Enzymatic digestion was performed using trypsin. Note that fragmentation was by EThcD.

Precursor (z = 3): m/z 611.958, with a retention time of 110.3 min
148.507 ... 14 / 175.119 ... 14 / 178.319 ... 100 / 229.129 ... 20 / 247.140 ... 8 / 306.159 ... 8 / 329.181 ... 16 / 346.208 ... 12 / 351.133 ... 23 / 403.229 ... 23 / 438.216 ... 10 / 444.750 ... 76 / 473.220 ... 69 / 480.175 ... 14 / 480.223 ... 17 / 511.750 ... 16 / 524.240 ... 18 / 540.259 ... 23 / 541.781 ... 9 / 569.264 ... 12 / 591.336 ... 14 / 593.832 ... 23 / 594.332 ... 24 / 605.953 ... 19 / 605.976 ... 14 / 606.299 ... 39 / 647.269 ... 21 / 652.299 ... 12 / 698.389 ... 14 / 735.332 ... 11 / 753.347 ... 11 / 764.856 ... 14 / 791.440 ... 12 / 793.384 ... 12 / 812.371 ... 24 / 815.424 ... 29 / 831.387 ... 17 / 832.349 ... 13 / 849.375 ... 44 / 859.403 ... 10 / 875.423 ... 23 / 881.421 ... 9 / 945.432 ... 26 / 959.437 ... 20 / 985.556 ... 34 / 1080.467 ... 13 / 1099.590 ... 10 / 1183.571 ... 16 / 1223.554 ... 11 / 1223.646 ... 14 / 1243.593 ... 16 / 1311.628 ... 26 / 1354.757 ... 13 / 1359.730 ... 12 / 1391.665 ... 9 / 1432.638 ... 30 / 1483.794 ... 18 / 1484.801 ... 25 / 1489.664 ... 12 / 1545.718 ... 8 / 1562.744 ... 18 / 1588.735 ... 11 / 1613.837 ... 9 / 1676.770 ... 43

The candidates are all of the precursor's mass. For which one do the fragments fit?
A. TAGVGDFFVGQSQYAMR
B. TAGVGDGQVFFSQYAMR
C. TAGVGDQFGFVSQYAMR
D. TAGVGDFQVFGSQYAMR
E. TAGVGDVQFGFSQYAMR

The answer is D.

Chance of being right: 99%
Fragment assignments: 175.119 y1 +R; 306.159 y2 +M; 540.259 y4 +YA; 812.371 y7 +GSQ; 959.437 y8 +F; 480.223 y8^2; 753.347 y13^2; 831.387 y15^2 +GV; 524.240 z4; 652.299 z5 +Q; 1432.638 z12; 1489.664 z13 +G; 1588.735 z14 +V; 329.181 b4; 875.423 b9; 247.140 c3 +TAG; 346.208 c4 +V; 403.229 c5 +G; 793.384 c8 +DFQ; 1183.571 c12; 1311.628 c13 +Q; 1545.718 c15 +YA; 1676.770 c16 +M; 605.953 precursor-H2O^3
Probably mixed in: GM[Oxidation]EEAIANLPPSFATLR (3+), giving 647.269 b6; 791.440 y7; 832.349 b8; 945.432 b9